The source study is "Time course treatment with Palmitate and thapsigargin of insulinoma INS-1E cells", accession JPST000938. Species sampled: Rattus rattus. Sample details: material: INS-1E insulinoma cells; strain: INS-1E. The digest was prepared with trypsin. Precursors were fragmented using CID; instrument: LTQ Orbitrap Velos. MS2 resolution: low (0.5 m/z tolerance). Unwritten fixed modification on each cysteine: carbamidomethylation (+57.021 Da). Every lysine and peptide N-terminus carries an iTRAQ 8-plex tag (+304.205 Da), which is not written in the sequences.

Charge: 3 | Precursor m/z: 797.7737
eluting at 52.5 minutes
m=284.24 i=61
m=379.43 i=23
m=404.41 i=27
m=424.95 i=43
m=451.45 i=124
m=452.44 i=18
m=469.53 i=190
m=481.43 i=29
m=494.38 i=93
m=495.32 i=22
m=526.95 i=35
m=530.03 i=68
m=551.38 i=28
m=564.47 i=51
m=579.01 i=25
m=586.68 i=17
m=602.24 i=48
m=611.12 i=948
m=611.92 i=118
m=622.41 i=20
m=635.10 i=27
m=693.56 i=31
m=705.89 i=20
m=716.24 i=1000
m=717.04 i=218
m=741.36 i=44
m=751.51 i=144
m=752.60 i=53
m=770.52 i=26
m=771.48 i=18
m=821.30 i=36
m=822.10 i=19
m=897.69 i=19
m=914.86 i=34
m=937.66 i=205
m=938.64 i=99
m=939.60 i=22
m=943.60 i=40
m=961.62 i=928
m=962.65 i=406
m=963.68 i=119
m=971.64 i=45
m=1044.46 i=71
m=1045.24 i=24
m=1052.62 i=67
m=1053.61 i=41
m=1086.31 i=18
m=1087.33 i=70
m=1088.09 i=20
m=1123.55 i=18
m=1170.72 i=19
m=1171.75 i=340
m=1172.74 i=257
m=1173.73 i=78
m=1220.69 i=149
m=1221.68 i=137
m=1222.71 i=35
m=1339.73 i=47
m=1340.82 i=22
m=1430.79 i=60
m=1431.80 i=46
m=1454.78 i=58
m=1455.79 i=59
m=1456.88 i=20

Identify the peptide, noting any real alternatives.
VM(ox)AEPIPLPADPM(ox)ELK - confident, 99%

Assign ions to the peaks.
m/z 451.45: y1
m/z 564.47: y2
m/z 693.56: y3
m/z 937.66: y5
m/z 469.53: y5++
m/z 1052.62: y6
m/z 526.95: y6++
m/z 1220.69: y8
m/z 611.12: y8++
m/z 1430.79: y10
m/z 716.24: y10++
m/z 821.30: y12++
m/z 404.41: b1
m/z 551.38: b2
m/z 622.41: b3
m/z 751.51: b4
m/z 961.62: b6
m/z 1171.75: b8
m/z 635.10: b9++
m/z 1339.73: b10
m/z 1454.78: b11
m/z 943.60: b6-H2O
m/z 452.44: y1 M+1
m/z 752.60: b4 M+1
m/z 938.64: y5 M+1
m/z 962.65: b6 M+1
m/z 1053.61: y6 M+1
m/z 1172.74: b8 M+1
m/z 1221.68: y8 M+1
m/z 1340.82: b10 M+1
m/z 1431.80: y10 M+1
m/z 1455.79: b11 M+1

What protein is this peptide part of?
Surfeit locus protein 1 (Surf1, Q9QXU2, Rattus norvegicus), residues 105 to 120 (not unique: other genes encoding it, 1).

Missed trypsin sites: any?
No, none.